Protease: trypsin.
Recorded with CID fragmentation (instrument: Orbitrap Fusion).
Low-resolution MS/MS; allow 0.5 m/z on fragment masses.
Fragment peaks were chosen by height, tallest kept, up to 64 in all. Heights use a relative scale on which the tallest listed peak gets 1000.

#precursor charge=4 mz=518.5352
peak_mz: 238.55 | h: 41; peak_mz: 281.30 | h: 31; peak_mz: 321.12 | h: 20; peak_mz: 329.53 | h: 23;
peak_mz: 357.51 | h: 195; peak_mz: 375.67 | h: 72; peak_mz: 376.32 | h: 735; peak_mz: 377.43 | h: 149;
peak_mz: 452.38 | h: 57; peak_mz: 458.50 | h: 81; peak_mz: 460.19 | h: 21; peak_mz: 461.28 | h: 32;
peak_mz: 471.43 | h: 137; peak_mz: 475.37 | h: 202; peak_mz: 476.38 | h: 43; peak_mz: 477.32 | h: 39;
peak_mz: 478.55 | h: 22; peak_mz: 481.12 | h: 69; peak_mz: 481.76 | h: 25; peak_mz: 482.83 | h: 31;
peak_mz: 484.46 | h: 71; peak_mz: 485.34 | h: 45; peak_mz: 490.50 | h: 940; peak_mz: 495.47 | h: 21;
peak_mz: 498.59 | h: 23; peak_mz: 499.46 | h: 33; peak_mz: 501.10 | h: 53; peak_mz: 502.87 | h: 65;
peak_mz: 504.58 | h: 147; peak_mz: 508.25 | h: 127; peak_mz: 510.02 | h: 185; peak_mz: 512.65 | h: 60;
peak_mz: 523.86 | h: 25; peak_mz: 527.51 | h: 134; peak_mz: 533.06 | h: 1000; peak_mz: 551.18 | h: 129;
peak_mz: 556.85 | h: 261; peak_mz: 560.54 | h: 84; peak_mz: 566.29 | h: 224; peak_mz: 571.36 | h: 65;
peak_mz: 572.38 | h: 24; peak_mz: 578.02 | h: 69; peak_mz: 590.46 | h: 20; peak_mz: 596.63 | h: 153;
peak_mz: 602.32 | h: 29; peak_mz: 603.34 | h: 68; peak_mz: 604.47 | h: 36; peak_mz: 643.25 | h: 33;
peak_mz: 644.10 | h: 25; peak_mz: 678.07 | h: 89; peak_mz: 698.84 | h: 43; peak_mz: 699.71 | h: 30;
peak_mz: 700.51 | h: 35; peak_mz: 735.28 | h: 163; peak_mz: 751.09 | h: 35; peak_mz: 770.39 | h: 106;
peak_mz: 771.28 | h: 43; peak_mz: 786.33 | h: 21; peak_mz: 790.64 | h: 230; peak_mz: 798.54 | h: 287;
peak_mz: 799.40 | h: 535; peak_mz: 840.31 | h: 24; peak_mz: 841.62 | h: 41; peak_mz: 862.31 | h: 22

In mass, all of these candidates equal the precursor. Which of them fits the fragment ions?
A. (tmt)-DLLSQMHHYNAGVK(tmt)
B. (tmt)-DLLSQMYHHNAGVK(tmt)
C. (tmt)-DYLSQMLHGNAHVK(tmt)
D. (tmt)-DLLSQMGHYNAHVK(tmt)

Answer A: (tmt)-DLLSQMHHYNAGVK(tmt). Matched b and y ion counts: 22 for A, 20 for B, 8 for C and 16 for D.

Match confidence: 99%
Explained peaks: 376.32 = y1+, 475.37 = y2+, 603.34 = y4+, 578.02 = y8++, 751.09 = y11++, 571.36 = b3+, 596.63 = b8++, 678.07 = b9++, 735.28 = b10++, 490.50 = b10+++, 770.39 = b11++, 533.06 = b12+++, 566.29 = b13+++, 377.43 = y1+ iso1, 476.38 = y2+ iso1, 572.38 = b3+ iso1, 604.47 = y4+ iso1